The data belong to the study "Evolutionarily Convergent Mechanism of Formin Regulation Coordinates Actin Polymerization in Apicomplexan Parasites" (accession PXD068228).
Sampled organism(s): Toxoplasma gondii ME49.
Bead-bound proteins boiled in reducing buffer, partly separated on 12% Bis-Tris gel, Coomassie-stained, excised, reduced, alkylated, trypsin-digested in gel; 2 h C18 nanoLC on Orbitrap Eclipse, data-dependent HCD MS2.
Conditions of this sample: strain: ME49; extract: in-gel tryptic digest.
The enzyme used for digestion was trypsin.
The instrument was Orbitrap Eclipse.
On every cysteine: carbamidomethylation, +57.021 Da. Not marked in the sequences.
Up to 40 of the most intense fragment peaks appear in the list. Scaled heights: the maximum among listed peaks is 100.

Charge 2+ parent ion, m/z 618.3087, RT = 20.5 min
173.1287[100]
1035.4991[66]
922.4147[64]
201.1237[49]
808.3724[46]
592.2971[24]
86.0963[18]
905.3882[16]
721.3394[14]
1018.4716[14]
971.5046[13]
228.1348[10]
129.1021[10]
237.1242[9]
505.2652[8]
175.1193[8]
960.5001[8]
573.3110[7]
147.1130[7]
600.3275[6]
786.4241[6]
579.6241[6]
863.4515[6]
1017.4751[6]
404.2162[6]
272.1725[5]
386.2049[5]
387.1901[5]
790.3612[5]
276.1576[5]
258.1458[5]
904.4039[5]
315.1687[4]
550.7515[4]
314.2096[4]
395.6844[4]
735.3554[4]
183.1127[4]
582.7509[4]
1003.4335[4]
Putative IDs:
1. SILNSESTQEK	0.99
PTMs: none; Chemical formula: C50H86N14O22; Calculated mass: 1234.6041 Da; Precursor mass error: -1.0 ppm; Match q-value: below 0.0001; Protein: protein-tyrosine-phosphatase (TGME49_268770, S8EXR4); Location: 520-530; Observed mass: 1234.603 Da; Residues whose order the peaks leave open: S1-I2
Peak labels: 147.1130 -> y1 | 276.1576 -> y2 | 404.2162 -> y3 | 505.2652 -> y4 | 592.2971 -> y5 | 721.3394 -> y6 | 808.3724 -> y7 | 922.4147 -> y8 | 1035.4991 -> y9 | 201.1237 -> b2 | 314.2096 -> b3 | 129.1021 -> y1-H2O | 258.1458 -> y2-H2O | 386.2049 -> y3-H2O | 387.1901 -> y3-NH3 | 790.3612 -> y7-H2O | 395.6844 -> y7-H2O^2 | 904.4039 -> y8-H2O | 905.3882 -> y8-NH3 | 1018.4716 -> y9-NH3 | 183.1127 -> b2-H2O | 173.1287 -> a2 | 228.1348 -> int(LN) | 315.1687 -> int(LNS) | 86.0963 -> imm. L/I